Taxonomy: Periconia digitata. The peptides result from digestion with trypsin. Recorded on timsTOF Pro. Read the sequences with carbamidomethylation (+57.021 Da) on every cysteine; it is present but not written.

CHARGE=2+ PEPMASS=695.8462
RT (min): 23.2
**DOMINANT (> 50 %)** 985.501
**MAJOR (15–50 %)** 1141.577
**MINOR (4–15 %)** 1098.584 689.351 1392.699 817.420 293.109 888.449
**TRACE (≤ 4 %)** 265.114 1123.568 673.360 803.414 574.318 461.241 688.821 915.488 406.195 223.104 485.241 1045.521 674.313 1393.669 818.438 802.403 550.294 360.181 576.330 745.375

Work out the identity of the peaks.
  461.241 y4
  574.318 y5
  689.351 y6
  817.420 y7
  888.449 y8
  985.501 y9
  1098.584 y10
  293.109 b2
  406.195 b3
  485.241 b4-H2O
  265.114 a2

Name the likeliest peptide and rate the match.
EYIPAQDLTNAR (prob. 99%)